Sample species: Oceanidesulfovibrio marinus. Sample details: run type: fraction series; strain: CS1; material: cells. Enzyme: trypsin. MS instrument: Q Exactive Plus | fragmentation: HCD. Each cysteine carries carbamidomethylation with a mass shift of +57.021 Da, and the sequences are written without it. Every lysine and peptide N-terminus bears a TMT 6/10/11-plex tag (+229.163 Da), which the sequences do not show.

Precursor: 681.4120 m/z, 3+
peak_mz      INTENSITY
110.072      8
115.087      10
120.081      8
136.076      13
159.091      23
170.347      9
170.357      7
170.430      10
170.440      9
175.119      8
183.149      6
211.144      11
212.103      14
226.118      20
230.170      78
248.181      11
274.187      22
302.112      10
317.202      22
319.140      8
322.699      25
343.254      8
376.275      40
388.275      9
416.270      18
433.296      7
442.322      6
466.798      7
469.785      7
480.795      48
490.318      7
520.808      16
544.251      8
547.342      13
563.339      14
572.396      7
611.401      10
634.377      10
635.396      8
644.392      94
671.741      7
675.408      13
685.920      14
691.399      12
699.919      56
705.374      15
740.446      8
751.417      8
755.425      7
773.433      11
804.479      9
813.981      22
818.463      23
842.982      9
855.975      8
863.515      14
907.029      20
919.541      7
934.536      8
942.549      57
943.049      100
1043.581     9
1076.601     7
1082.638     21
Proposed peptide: SVFAGLRPLVEPGGGK
Match probability: 99%
PTMs: only the fixed ones
Elemental formula: C88[13C]8H158N22[15N]2O24
Precursor error: +2.5 ppm
Explained intensity: 55%
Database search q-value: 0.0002
Observed mass: 2041.214 Da
Peaks accounted for: 120.081 (immonium F), 183.149 (internal PL-28), 211.144 (internal PL), 212.103 (internal PGG), 230.170 (cleaved tag), 317.202 (b1), 322.699 (y5^2), 376.275 (y1), 388.275 (a2), 416.270 (b2), 433.296 (y2), 480.795 (b7^2), 490.318 (y3), 520.808 (b8-17^2), 547.342 (y4), 563.339 (b3), 634.377 (b4), 635.396 (b10^2), 644.392 (y5), 675.408 (p-18^3), 691.399 (b5), 699.919 (b11^2), 740.446 (y13^2), 755.425 (y6-18), 773.433 (y6), 804.479 (b6), 813.981 (y14^2), 863.515 (y15^2), 1082.638 (y9)